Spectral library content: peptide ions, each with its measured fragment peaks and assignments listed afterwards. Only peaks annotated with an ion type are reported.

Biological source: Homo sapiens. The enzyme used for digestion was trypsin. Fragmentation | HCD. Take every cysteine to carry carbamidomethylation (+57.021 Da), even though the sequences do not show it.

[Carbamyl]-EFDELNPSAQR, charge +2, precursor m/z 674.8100
120.081 18 immonium F
145.061 13 a1
173.055 42 b1
175.119 17 y1
245.075 19 internal DE
263.103 13 internal FD
320.124 5 b2
325.187 6 internal LNP
374.135 4 internal FDE-H2O
392.145 35 internal FDE
435.154 17 b3
541.275 11 y5-NH3
558.299 100 y5
564.193 13 b4
672.343 66 y6
785.425 38 y7
914.470 18 y8
1029.489 25 y9
1176.568 15 y10
Assignment confidence: almost certain

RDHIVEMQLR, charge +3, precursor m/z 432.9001
110.071 4 immonium H
158.092 4 y1-NH3
175.119 15 y1
201.123 3 internal VE-CO
205.101 15 b3++
229.118 5 internal VE
260.106 5 internal MQ
261.643 8 b4++
271.177 4 y2-NH3
272.135 23 b2
288.203 5 y2
375.698 4 b6++
381.200 12 a3
389.149 4 internal EMQ
391.183 6 b3-H2O
392.167 4 b3-NH3
399.235 4 y3-NH3
409.194 100 b3
416.261 8 y3
Assignment confidence: almost certain

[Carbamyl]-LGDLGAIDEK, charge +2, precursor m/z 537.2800
129.102 77 a1
147.113 12 y1
157.097 61 b1
171.113 8 internal LG
258.145 20 y2-H2O
276.155 22 y2
286.140 56 internal GDL
329.145 10 b3
391.182 35 y3
504.267 13 y4
575.302 14 y5
632.321 100 y6
745.407 43 y7
917.458 99 y9
Assignment confidence: almost certain

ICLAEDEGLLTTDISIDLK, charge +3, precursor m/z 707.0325
102.055 30 immonium E
129.102 100 y1-H2O
130.086 36 y1-NH3
147.113 48 y1
173.129 29 internal IS-CO
185.129 23 internal LA
187.144 25 internal LT-CO
197.129 24 internal LT-H2O
201.123 59 internal IS
215.140 29 internal LT
246.127 48 a2
260.197 77 y2
274.122 72 b2
316.150 42 internal DIS
318.127 27 internal TTD
345.158 27 internal CLA
375.223 52 y3
387.206 22 b3
488.303 22 y4
575.338 58 y5
688.424 35 y6
803.451 43 y7
888.371 44 b8
904.497 53 y8
1005.546 65 y9
1118.628 22 y10
Assignment confidence: almost certain

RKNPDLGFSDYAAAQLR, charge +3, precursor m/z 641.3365
120.081 17 immonium F
136.076 11 immonium Y
175.120 10 y1
207.114 4 internal FS-CO
213.087 9 internal PD
235.108 5 internal FS
288.203 7 y2
306.168 4 b5++
366.130 4 internal SDY
399.246 12 b3
416.263 14 y3
464.754 8 b8++
487.301 51 y4
508.274 4 b9++
558.338 100 y5
565.785 14 b10++
611.328 20 b5
629.375 92 y6
647.321 7 b11++
682.839 5 b12++
718.355 4 b13++
724.414 10 b6
781.435 12 b7
792.439 41 y7
907.465 28 y8
928.501 11 b8
994.498 36 y9
1130.561 8 b10
1141.575 5 y10
Assignment confidence: almost certain